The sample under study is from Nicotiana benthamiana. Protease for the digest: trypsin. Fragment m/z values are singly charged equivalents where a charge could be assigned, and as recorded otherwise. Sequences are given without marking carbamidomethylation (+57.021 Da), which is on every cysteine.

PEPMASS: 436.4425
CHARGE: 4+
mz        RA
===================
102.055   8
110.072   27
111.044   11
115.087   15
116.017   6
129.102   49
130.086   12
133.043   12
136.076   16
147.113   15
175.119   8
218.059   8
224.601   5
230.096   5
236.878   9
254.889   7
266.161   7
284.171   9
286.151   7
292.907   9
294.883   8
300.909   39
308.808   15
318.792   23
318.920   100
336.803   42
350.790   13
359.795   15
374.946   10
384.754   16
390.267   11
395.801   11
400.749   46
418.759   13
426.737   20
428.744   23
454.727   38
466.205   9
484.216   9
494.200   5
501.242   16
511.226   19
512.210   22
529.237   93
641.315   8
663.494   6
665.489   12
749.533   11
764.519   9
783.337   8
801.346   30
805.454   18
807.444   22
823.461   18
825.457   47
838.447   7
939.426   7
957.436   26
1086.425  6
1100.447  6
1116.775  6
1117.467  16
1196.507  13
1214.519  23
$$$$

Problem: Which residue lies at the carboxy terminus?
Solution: Lysine (K)

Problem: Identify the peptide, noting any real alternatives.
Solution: ERENPCGVCGHYHK - almost certain, 99%

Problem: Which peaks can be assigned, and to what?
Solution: 147.11 (y1), 284.17 (y2), 641.32 (y5), 801.35 (y6), 957.44 (y8), 1117.47 (y9), 1214.52 (y10), 286.15 (b2), 529.24 (b4), 129.10 (y1-H2O), 130.09 (y1-NH3), 266.16 (y2-H2O), 1100.45 (y9-NH3), 511.23 (b4-H2O), 512.21 (b4-NH3), 102.06 (a1), 501.24 (a4), 110.07 (imm. H), 133.04 (imm. C(cam)), 136.08 (imm. Y)

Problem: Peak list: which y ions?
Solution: y1, y2, y5, y6, y8, y9 and y10.

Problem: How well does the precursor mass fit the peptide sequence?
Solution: Calculated m/z 436.4426 implies an error of -0.2 ppm.

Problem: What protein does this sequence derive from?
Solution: Protein-tyrosine-phosphatase IBR5-like (LOC104213266, A0A1U7VGQ7, Nicotiana sylvestris), residues 6 to 19 (not unique: other genes encoding it, 4).

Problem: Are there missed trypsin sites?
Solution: Uncut after R2; total 1.